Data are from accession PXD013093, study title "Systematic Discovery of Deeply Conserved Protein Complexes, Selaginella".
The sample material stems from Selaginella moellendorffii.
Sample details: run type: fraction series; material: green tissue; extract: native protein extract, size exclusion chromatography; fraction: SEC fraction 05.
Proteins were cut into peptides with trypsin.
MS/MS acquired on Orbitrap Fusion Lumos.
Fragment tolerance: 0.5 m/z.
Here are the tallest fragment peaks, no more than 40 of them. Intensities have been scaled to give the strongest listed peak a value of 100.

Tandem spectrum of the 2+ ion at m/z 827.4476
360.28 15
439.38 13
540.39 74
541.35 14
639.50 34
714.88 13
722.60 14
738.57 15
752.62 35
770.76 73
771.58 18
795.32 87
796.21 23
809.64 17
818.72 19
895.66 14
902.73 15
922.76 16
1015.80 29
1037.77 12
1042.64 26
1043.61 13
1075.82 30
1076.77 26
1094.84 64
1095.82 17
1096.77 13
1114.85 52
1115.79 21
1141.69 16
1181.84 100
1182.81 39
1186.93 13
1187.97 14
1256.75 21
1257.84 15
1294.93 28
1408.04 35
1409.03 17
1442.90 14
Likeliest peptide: VM[Oxidation]LLSGDVALVTYTR (prob. 99%)
Mods: oxidation on M2 | Elemental formula: C73H124N18O23S | Theoretical neutral mass: 1652.8807 Da | Intensity explained: 58% | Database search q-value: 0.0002
Fragment matches:
ion	m/z
y3 +YTR	439.38
y4 +T	540.39
y5 +V	639.50
y6 +L	752.62
y8 +VA	922.76
y9 +D	1037.77
y10 +G	1094.84
y11 +S	1181.84
y12 +L	1294.93
y13 +L	1408.04
b3 +VM[Oxidation]L	360.28
b9	902.73
b10 +L	1015.80
b11 +V	1114.85
p-H2O(2+)	818.72
y4 isotope	541.35
y10 isotope	1095.82
b11 isotope	1115.79
y11 isotope	1182.81
y13 isotope	1409.03